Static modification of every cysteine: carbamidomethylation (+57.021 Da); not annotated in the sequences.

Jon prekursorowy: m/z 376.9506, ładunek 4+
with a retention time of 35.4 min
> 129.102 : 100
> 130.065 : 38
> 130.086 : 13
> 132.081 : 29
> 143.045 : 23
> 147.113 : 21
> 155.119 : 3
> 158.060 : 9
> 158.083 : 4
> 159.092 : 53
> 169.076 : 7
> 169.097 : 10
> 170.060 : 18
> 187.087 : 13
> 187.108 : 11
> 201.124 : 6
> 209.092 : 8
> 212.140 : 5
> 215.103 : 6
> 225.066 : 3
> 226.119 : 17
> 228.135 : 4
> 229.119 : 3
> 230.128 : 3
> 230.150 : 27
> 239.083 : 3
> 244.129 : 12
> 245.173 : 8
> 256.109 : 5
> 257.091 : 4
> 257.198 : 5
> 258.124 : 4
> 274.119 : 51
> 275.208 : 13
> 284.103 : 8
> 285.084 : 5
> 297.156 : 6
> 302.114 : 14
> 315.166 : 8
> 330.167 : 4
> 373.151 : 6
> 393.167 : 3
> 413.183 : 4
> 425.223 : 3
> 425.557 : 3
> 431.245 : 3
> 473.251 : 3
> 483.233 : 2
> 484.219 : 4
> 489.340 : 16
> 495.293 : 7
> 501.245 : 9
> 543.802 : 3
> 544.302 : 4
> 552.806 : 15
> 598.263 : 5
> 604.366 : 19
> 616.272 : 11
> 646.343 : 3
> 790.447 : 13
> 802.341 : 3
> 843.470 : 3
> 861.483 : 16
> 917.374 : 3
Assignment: VDWDKAWDITKK
Match confidence: very strong
Modified residues: none
Theoretical neutral mass: 1503.7722 Da
Precursor error: +0.7 ppm
Bond coverage: 9 of 11
Observed mass: 1503.773 Da
Residues whose order the peaks leave open: V1-D2, I9-T10
Assignments: 147.113 y1, 275.208 y2, 489.340 y4, 245.173 y4++, 604.366 y5, 790.447 y6, 861.483 y7, 431.245 y7++, 495.293 y8++, 552.806 y9++, 215.103 b2, 129.102 y1-H2O, 130.086 y1-NH3, 257.198 y2-H2O, 843.470 y7-H2O, 543.802 y9-H2O++, 187.108 a2, 315.166 internal-DKA, 330.167 internal-DIT, 373.151 internal-AWD, 501.245 internal-WDKA, 159.092 Imm-W, 544.302 y9-H2O++ isotope

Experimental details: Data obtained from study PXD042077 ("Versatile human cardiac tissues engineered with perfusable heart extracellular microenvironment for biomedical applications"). The analysed material came from Sus scrofa domesticus. The protease used was trypsin. Acquired on Q Exactive HF with HCD.